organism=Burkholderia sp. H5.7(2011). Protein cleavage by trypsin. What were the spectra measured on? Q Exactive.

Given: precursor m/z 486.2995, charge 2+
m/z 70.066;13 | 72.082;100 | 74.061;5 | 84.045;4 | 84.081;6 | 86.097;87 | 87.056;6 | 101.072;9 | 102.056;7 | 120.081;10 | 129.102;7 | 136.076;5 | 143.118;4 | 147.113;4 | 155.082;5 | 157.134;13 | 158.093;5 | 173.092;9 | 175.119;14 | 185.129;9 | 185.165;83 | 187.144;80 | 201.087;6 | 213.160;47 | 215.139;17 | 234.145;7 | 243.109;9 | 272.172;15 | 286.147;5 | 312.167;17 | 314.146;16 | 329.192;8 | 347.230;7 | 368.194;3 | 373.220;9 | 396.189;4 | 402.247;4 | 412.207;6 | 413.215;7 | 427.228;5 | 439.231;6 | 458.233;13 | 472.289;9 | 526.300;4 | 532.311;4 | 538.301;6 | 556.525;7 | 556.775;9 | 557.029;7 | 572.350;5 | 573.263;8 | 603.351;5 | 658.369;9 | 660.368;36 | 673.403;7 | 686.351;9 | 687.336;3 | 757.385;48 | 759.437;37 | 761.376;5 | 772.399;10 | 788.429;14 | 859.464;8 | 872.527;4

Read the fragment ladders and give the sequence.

With a charge of 2+, the precursor at m/z 486.2995 amounts to 970.584 Da as a neutral molecule.

The y series goes from the C-terminus, and its starting value is water plus a proton (19.018):
y1 147.113: +128.095 = K
y2 234.145: +87.032 = S
y3 347.230: +113.085 = L/I
y5 532.311: +185.081 = possibly A + N, or G + Q
y6 603.351: +71.040 = A
y7 660.368: +57.017 = G
y8 759.437: +99.069 = V
y9 872.527: +113.090 = L/I
Intact peptide (MH+) less the final y ion: 99.06 = V

So far the sequence reads VLVGA<185.081>LSK, with masses in place of the unread parts. Leu and Ile weigh the same, so both are written L.

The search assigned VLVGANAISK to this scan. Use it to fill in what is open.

- NA: calculated 185.080, observed 185.081
The whole peptide comes to 970.581 Da, against 970.584 measured.

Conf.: 99%
Ions assigned: 72.082 V immonium; 84.081 K-NH3 immonium; 86.097 L/I immonium; 87.056 N immonium; 129.102 y1-H2O; 147.113 y1; 157.134 int. AI-CO; 185.129 int. AI; 185.165 a2; 213.160 b2; 234.145 y2; 243.109 int. GAN; 314.146 int. GANA; 347.230 y3; 532.311 y5; 603.351 y6; 660.368 y7; 759.437 y8; 872.527 y9